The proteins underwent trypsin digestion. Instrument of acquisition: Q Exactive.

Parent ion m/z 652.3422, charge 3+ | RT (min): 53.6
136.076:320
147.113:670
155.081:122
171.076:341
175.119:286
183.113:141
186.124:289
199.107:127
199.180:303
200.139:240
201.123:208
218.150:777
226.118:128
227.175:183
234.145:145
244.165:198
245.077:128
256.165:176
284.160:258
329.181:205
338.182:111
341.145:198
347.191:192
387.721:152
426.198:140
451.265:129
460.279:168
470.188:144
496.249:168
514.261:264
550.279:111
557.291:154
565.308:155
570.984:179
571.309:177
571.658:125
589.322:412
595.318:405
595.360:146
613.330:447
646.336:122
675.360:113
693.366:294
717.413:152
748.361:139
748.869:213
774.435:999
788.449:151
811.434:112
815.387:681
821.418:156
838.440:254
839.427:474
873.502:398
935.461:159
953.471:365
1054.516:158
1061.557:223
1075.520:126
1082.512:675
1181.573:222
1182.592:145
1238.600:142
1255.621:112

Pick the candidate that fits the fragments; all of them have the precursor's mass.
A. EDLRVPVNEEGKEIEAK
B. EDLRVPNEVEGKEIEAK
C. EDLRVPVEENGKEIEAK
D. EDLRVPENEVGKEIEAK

Option: D; peptide: EDLRVPENEVGKEIEAK.

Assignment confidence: 99%
Ion assignments:
y_1+	147.11
y_2+	218.15
y_3+	347.19
y_4+	460.28
y_5+	589.32
y_6+	717.41
y_7+	774.44
y_7++	387.72
y_8+	873.50
y_15+++	570.98
b_2+	245.08
b_4+	514.26
b_5+	613.33
b_7+	839.43
b_8+	953.47
b_9+	1082.51
b_10+	1181.57
b_11+	1238.60
y_2-H2O+	200.14
y_2-NH3+	201.12
y_3-H2O+	329.18
y_5-H2O+	571.31
b_4-H2O+	496.25
b_5-H2O+	595.32
b_7-H2O+	821.42
b_8-H2O+	935.46
a_7+	811.43
a_9+	1054.52
precursor-H2O+++	646.34
internal GK	186.12
internal PEN	341.15
internal PENE	470.19